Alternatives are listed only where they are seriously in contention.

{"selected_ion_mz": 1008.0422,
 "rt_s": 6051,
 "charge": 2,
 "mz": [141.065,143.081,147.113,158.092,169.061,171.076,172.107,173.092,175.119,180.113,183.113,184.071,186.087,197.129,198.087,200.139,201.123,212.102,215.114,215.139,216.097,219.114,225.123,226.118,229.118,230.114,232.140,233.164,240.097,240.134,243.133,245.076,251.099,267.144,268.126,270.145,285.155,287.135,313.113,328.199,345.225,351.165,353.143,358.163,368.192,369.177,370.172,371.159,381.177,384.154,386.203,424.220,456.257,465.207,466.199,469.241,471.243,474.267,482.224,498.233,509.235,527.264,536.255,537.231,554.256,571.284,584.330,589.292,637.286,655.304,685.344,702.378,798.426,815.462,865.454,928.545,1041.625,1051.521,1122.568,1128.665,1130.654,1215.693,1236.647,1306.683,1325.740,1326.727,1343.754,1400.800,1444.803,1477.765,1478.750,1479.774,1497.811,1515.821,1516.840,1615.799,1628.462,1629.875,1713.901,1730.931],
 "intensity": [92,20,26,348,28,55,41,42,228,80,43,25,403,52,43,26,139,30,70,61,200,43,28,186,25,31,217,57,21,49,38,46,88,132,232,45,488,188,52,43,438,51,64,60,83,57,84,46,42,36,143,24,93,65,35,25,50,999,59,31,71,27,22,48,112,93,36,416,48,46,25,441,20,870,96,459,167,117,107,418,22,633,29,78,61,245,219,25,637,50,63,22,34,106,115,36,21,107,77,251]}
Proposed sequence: NAVTNATQSSLILLDEIGR - firm
Mods: none
Formula: C85H147N25O31
Error: +0.2 ppm
Explained intensity: 79%
Bonds covered: 16 of 18
Source protein: DNA mismatch repair protein MutS (mutS, A0A0B6AVR5)
Position in protein: 670-688
Species: Priestia megaterium
Residues the ladder does not order: N1-A2, N5-A6
Fragment annotation: 158.092 = a2; 169.061 = b2-NH3; 173.092 = AT internal; 175.119 = y1; 183.113 = VT-H2O internal; 186.087 = b2; 198.087 = TN-H2O internal; 201.123 = VT internal; 212.102 = TQ-H2O internal; 215.114 = y2-NH3; 215.139 = EI-CO internal; 216.097 = TN internal; 225.123 = EI-H2O internal; 229.118 = LD internal; 230.114 = TQ internal; 232.140 = y2; 243.133 = EI internal; 245.076 = DE internal; 267.144 = b3-H2O; 268.126 = b3-NH3; 285.155 = b3; 287.135 = TNA internal; 328.199 = y3-NH3; 345.225 = y3; 358.163 = LDE internal; 368.192 = b4-H2O; 369.177 = b4-NH3; 386.203 = b4; 456.257 = y4-H2O; 471.243 = LLDE internal; 474.267 = y4; 554.256 = b6-NH3; 571.284 = b6; 589.292 = y5; 655.304 = b7-NH3; 702.378 = y6; 815.462 = y7; 928.545 = y8; 1041.625 = y9; 1128.665 = y10; 1215.693 = y11; 1325.740 = y12-H2O; 1326.727 = y12-NH3; 1343.754 = y12; 1444.803 = y13; 1629.875 = y15; 1713.901 = y16-NH3; 1730.931 = y16

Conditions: The sample originates from Priestia megaterium NBRC 15308 = ATCC 14581. The protein sample was treated with trypsin for digestion. Instrument: Q Exactive.